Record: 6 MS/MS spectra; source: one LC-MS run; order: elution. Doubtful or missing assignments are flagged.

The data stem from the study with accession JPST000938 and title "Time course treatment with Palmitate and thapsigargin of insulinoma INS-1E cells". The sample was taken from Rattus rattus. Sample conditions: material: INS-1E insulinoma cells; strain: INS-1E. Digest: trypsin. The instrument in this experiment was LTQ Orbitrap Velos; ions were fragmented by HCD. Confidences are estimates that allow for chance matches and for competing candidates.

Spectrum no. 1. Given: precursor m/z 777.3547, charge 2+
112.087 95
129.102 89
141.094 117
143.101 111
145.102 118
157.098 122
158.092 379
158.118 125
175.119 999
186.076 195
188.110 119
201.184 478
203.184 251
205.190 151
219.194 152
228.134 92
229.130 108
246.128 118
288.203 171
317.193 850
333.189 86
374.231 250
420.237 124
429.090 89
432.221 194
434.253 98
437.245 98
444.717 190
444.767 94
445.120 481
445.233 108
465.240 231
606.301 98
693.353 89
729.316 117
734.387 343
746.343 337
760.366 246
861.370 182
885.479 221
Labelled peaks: y1 = 175.119; y3 = 317.193; y4 = 432.221; y7 = 746.343; y8 = 861.370; b1 = 465.240; b3 = 693.353; y1-17 = 158.092; y2-17 = 229.130; y7-17 = 729.316; a1 = 437.245; imm(R-17) = 112.087
Suggested sequence: [iTRAQ8plex]-C[Carbamidomethyl]LDDNAEDAAR
Match probability: 90%
Precursor error: -9.4 ppm; Explained intensity: 43%; Backbone bonds with an ion: 6 of 10; Stretches of unproven order: L2-D3, N5-E7

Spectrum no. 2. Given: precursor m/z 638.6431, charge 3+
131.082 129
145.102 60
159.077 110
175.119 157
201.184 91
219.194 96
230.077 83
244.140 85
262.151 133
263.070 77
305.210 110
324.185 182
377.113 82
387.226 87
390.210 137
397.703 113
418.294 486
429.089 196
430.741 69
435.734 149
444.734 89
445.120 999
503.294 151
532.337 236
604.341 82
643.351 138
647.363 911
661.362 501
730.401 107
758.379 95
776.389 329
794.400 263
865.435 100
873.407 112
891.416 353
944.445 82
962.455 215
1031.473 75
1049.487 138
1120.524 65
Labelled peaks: y1 = 175.119; y2 = 262.151; y3 = 390.210; y4 = 503.294; y5 = 604.341; y6 = 661.362; y7 = 776.389; y8 = 891.416; y9 = 962.455; y10 = 1049.487; y11 = 1120.524; b1 = 418.294; b2 = 532.337; b3 = 647.363; b4 = 794.400; b5 = 865.435; y2-18 = 244.140; y6-18 = 643.351; y7-18 = 758.379; y8-18 = 873.407; y9-18 = 944.445; y10-18 = 1031.473; b4-64 = 730.401; internal AS-28 = 131.082; internal AS = 159.077; internal ND = 230.077; internal DM[Oxidation] = 263.070; internal NDM[Oxidation] = 377.113; whole tag = 305.210
Suggested sequence: [iTRAQ8plex]-LNDM[Oxidation]ASADDGTLQSR
Match probability: 99%
Precursor error: -1.5 ppm; Explained intensity: 72%; Backbone bonds with an ion: 14 of 14; Stretches of unproven order: none

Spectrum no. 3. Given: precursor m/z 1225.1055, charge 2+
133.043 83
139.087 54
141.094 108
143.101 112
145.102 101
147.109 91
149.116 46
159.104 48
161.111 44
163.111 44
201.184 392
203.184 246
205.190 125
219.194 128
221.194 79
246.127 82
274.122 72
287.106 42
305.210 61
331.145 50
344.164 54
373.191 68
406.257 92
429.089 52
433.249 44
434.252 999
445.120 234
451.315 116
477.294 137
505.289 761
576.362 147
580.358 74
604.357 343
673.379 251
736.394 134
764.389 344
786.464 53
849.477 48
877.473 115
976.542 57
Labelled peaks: y1 = 451.315; y2 = 580.358; b1 = 434.252; b2 = 505.289; b3 = 604.357; b4 = 764.389; b5 = 877.473; b6 = 976.542; a1 = 406.257; a2 = 477.294; a3 = 576.362; a4 = 736.394; a5 = 849.477; internal C[Carbamidomethyl]I-28 = 246.127; internal C[Carbamidomethyl]I = 274.122; internal AVC[Carbamidomethyl] = 331.145; internal VC[Carbamidomethyl]I = 373.191; imm(C(cam)) = 133.043; whole tag = 305.210
Suggested sequence: [iTRAQ8plex]-EAVC[Carbamidomethyl]IVLSDDTC[Carbamidomethyl]SDEK[iTRAQ8plex]
Match probability: 99%
Precursor error: -0.4 ppm; Explained intensity: 62%; Backbone bonds with an ion: 8 of 15; Stretches of unproven order: L7-D14

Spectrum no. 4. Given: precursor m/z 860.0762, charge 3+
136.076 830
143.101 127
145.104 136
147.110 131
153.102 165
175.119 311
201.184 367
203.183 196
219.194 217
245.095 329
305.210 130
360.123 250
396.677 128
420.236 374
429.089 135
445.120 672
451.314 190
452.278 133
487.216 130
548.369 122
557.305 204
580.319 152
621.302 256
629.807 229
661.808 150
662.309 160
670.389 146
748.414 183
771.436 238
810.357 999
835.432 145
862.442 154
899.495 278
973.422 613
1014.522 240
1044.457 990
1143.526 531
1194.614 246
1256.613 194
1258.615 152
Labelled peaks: y1 = 175.119; y5 = 621.302; y7 = 835.432; y12^2+ = 661.808; b1 = 420.236; b4 = 810.357; b5 = 973.422; b6 = 1044.457; b7 = 1143.526; b8 = 1256.613; y5-64 = 557.305; y6-64 = 670.389; y7-64 = 771.436; y9-64 = 899.495; y10-64 = 1014.522; y12-64 = 1258.615; y12-64^2+ = 629.807; internal PM[Oxidation] = 245.095; internal PM[Oxidation]D = 360.123; imm(Y) = 136.076; whole tag = 305.210; y12^2+ iso1 = 662.309
Suggested sequence: [iTRAQ8plex]-DC[Carbamidomethyl]TEYAVLPM[Oxidation]DGATLAEVM[Oxidation]R
Match probability: 90%
Precursor error: +0.0 ppm; Explained intensity: 68%; Backbone bonds with an ion: 9 of 19; Stretches of unproven order: C2-E4, P9-A13, T14-L15, A16-M19

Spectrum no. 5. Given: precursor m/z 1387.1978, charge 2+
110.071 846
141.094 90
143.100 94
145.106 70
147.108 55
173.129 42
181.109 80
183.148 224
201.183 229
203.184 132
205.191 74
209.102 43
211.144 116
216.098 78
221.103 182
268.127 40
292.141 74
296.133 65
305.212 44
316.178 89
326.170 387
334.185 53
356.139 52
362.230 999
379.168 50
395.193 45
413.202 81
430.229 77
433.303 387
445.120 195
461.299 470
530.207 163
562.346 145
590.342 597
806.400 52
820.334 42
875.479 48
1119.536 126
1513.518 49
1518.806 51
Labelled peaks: b1 = 362.230; b2 = 461.299; b3 = 590.342; b6 = 875.479; b8 = 1119.536; a2 = 433.303; a3 = 562.346; internal AH-28 = 181.109; internal LP-28 = 183.148; internal AH = 209.102; internal LP = 211.144; internal SQ = 216.098; internal SAH = 296.133; internal VEP = 326.170; internal AHM[Oxidation] = 356.139; internal VEPS = 413.202; internal PSTED = 530.207; imm(H) = 110.071; whole tag = 305.212
Suggested sequence: [iTRAQ8plex]-GVEPSTEDLSAHM[Oxidation]LPLDSQGASLV
Match probability: 60%

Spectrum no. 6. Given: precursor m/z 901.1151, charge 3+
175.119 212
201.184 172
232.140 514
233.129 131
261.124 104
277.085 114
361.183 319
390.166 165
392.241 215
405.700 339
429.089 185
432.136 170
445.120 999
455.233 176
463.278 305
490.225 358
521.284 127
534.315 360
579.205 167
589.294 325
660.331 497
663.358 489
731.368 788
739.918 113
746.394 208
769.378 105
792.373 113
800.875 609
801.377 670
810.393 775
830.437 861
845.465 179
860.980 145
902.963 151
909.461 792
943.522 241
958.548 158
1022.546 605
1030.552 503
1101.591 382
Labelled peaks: y1 = 175.119; y2 = 232.140; y3 = 361.183; y4 = 490.225; y5 = 589.294; y6 = 660.331; y7 = 731.368; y8 = 830.437; y9 = 943.522; y10 = 1030.552; y11 = 1101.591; b1 = 392.241; b2 = 463.278; b3 = 534.315; b4 = 663.358; b5 = 810.393; b6 = 909.461; b7 = 1022.546; b5-64 = 746.394; b6-64 = 845.465; b7-64 = 958.548; internal EM[Oxidation] = 277.085; internal SDDN = 432.136
Suggested sequence: [iTRAQ8plex]-SAAEM[Oxidation]VLSDDNFASIVAAVEEGR
Match probability: 99%
Precursor error: +0.6 ppm; Explained intensity: 68%; Backbone bonds with an ion: 18 of 22; Stretches of unproven order: S8-F12